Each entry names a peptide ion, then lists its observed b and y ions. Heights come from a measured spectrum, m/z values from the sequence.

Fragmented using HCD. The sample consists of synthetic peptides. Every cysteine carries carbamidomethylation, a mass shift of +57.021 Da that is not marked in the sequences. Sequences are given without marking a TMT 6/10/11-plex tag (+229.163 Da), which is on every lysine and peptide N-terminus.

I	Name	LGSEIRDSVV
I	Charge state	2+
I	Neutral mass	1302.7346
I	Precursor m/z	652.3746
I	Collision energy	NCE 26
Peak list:
[343.254,29%] "b1"
[443.271,29%] "b6++"
[500.785,71%] "b7++"
[544.301,14%] "b8++"
[593.835,57%] "b9++"
[616.350,100%] "b4"
[688.399,100%] "y6"
[729.434,14%] "b5"
[961.495,43%] "y9"
//

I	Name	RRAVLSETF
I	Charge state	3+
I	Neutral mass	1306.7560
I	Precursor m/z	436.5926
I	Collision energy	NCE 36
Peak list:
[166.086,100%] "y1"
[267.134,18%] "y2"
[271.690,4%] "b2++"
[307.208,8%] "b3++"
[356.743,15%] "b4++"
[413.285,20%] "b5++"
[456.801,31%] "b6++"
[521.322,81%] "b7++"
[571.846,6%] "b8++"
[712.478,3%] "b4"
//

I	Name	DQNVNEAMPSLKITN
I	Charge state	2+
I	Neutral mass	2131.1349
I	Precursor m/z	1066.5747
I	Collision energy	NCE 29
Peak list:
[345.197,38%] "b1"
[473.256,20%] "b2"
[587.299,35%] "b3"
[686.367,37%] "b4"
[704.450,21%] "y4"
[800.410,20%] "b5"
[817.534,6%] "y5"
[893.482,100%] "b12++"
[894.480,3%] "y14++"
[904.567,4%] "y6"
[929.453,40%] "b6"
[950.024,83%] "b13++"
[1001.619,80%] "y7"
[1131.530,65%] "b8"
[1203.697,15%] "y9"
[1332.740,7%] "y10"
[1428.699,4%] "b11"
[1446.782,14%] "y11"
[1545.851,3%] "y12"
[1659.894,3%] "y13"
[1787.952,3%] "y14"
//

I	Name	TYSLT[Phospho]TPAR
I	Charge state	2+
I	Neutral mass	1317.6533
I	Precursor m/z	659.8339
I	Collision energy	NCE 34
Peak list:
[175.119,100%] "y1"
[246.156,4%] "y2"
[331.218,46%] "b1"
[343.209,48%] "y3"
[444.257,55%] "y4"
[494.281,22%] "b2"
[581.313,30%] "b3"
[694.397,24%] "b4"
//

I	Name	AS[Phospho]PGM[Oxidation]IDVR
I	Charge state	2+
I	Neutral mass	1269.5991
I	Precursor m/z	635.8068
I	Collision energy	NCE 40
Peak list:
[175.119,17%] "y1"
[274.187,100%] "y2"
[301.207,9%] "b1"
[468.206,5%] "b2"
[502.298,2%] "y4"
[622.280,2%] "b4"
[803.408,2%] "y7"
//

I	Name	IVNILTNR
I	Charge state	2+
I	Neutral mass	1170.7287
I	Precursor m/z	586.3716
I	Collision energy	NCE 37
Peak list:
[175.119,77%] "y1"
[289.162,7%] "y2"
[343.254,50%] "b1"
[390.210,8%] "y3"
[442.323,26%] "b2"
[503.294,13%] "y4"
[556.366,98%] "b3"
[616.378,12%] "y5"
[669.450,100%] "b4"
[730.421,34%] "y6"
[782.534,51%] "b5"
[829.489,95%] "y7"
[883.581,20%] "b6"
[997.624,31%] "b7"
//

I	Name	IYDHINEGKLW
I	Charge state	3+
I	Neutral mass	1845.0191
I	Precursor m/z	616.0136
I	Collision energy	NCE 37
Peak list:
[205.097,2%] "y1"
[343.254,5%] "b1"
[379.705,34%] "b4++"
[436.247,3%] "b5++"
[493.269,6%] "b6++"
[506.318,5%] "b2"
[557.790,2%] "b7++"
[586.301,2%] "b8++"
[613.348,1%] "y8++"
[621.345,100%] "b3"
[675.439,4%] "y3"
[732.461,18%] "y4"
[758.403,37%] "b4"
[861.503,12%] "y5"
[871.488,4%] "b5"
[975.546,31%] "y6"
[1088.630,4%] "y7"
//

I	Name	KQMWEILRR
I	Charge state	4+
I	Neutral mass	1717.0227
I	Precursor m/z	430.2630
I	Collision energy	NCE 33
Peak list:
[175.119,100%] "y1"
[222.656,6%] "y3++"
[279.198,85%] "y4++"
[294.218,20%] "b1++"
[331.220,7%] "y2"
[343.719,4%] "y5++"
[358.247,41%] "b2++"
[423.767,87%] "b3++"
[436.759,7%] "y6++"
[444.304,13%] "y3"
[502.279,7%] "y7++"
[515.311,35%] "b8+++"
[516.807,52%] "b4++"
[557.388,9%] "y4"
[566.308,6%] "y8++"
[581.328,93%] "b5++"
[637.870,9%] "b6++"
[686.431,6%] "y5"
[694.412,11%] "b7++"
//

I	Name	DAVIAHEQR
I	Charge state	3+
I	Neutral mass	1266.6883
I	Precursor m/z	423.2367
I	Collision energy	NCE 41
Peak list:
[175.119,28%] "y1"
[285.143,14%] "y4++"
[303.178,31%] "y2"
[320.662,1%] "y5++"
[345.197,43%] "b1"
[416.234,100%] "b2"
[432.220,21%] "y3"
[515.303,76%] "b3"
[569.279,17%] "y4"
[628.387,17%] "b4"
[640.316,16%] "y5"
[699.424,5%] "b5"
[753.400,4%] "y6"
//

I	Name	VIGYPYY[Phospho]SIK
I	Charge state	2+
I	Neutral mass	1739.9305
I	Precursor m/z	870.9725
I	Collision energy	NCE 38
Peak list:
[329.239,100%] "b1"
[376.276,65%] "y1"
[442.323,39%] "b2"
[489.360,13%] "y2"
[499.344,63%] "b3"
[540.272,9%] "y6++"
[576.392,20%] "y3"
[662.407,40%] "b4"
[819.422,7%] "y4"
[922.524,3%] "b6"
[982.485,3%] "y5"
[1079.538,25%] "y6"
[1165.553,1%] "b7"
[1242.601,3%] "y7"
[1299.622,6%] "y8"
[1412.706,3%] "y9"
//

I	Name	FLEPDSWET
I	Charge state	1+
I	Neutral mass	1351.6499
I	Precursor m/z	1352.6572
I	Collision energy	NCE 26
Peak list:
[377.239,10%] "b1"
[490.323,17%] "b2"
[619.365,100%] "b3"
[716.418,3%] "b4"
[734.299,17%] "y6"
[831.445,63%] "b5"
[863.342,3%] "y7"
[918.477,19%] "b6"
[976.426,3%] "y8"
[1104.556,24%] "b7"
[1233.599,46%] "b8"
//

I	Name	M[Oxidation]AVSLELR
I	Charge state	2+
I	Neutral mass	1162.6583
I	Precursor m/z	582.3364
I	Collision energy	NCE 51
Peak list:
[175.119,100%] "y1"
[288.203,71%] "y2"
[377.206,6%] "b1"
[417.246,5%] "y3"
[448.243,6%] "b2"
[530.330,9%] "y4"
[547.311,4%] "b3"
[617.362,7%] "y5"
[634.343,4%] "b4"
[716.430,7%] "y6"
[787.467,18%] "y7"
//